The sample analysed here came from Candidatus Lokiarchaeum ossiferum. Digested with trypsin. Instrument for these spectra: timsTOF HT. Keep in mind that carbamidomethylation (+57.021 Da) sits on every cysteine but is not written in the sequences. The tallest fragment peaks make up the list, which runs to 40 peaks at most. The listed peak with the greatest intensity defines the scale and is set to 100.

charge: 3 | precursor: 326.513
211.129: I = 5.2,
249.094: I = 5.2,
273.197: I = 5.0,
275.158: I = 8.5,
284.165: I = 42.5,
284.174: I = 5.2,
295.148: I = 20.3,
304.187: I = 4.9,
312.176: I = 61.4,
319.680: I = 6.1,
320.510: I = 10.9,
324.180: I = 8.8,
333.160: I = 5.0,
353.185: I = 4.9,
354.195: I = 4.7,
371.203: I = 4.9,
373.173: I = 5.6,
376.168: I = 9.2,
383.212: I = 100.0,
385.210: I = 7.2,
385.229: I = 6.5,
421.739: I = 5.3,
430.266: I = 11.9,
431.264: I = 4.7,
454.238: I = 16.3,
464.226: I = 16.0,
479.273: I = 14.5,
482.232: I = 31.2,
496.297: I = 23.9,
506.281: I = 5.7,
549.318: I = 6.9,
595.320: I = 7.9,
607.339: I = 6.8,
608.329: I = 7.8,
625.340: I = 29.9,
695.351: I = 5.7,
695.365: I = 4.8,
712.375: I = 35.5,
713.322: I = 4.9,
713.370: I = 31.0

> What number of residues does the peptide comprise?
Residues: 8.

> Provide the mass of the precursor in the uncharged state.
976.517 Da, obtained as 3 × (m/z − 1.00728).

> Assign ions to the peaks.
- y(2) +HR, 312.176
- y(3) +A, 383.212
- y(4) +I, 496.297
- y(5) +E, 625.340
- y(6) +S, 712.375
- b(4), 482.232
- b(5) +I, 595.320
- y(2)-NH3, 295.148
- y(4)-NH3, 479.273
- y(5)-H2O, 607.339
- y(6)-NH3, 695.351
- b(4)-H2O, 464.226
- a(4), 454.238
- precursor-H2O^3, 320.510

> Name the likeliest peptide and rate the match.
HKSEIAHR (near certain)

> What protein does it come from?
Albumin (ALB, P02769, Bos taurus), residues 27 to 34.

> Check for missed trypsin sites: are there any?
1 left uncut: after K2.

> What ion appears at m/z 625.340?
m/z 625.340 = y(5); the last 5 residues (EIAHR), charge 1+.

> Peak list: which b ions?
b4 and b5.